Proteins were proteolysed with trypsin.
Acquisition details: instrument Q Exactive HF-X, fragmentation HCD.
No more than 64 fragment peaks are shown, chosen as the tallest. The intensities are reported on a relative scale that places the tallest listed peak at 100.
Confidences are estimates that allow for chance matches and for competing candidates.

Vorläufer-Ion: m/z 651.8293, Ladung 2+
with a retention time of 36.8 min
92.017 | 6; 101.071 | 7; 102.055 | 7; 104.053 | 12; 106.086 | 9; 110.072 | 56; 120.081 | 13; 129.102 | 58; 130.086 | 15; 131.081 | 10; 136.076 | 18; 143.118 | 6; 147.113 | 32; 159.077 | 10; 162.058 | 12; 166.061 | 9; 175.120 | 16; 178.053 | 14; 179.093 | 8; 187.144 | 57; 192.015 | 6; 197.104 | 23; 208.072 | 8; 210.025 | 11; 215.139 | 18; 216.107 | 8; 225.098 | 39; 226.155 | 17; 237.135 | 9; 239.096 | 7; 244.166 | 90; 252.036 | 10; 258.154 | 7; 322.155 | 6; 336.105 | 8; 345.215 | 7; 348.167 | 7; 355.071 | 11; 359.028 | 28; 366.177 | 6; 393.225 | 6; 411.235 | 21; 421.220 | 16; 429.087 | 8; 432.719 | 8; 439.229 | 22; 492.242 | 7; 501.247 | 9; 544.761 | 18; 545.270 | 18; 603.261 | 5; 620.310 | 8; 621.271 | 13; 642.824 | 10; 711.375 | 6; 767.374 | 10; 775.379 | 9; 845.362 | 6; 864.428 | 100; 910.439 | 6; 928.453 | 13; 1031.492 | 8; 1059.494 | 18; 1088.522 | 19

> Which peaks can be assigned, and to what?
y(1) 147.113; y(2) 244.166; y(6) 620.310; y(7) 767.374; y(8) 864.428; y(8)++ 432.719; y(9)++ 501.247; y(10) 1088.522; y(10)++ 544.761; b(2) 215.139; b(4) 439.229; b(9) 928.453; b(10) 1059.494; y(1)-H2O 129.102; y(1)-NH3 130.086; y(2)-H2O 226.155; y(9)-H2O++ 492.242; b(4)-H2O 421.220; b(9)-H2O 910.439; a(2) 187.144; a(4) 411.235; a(10) 1031.492; parent-H2O++ 642.824; TG-CO internal 131.081; TG internal 159.077; SH-CO internal 197.104; SH internal 225.098; PFSTGM internal 621.271; M immonium 104.053; H immonium 110.072; F immonium 120.081

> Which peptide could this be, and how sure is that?
TISHPFSTGMPK
ID confidence: confident
Competing matches: -

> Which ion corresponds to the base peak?
At m/z 864.428: y(8), corresponding to the last 8 residues (PFSTGMPK), charge 1+.

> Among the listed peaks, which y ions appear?
y1, y2, y6, y7, y8, y9 and y10.

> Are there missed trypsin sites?
Missed cleavages: none.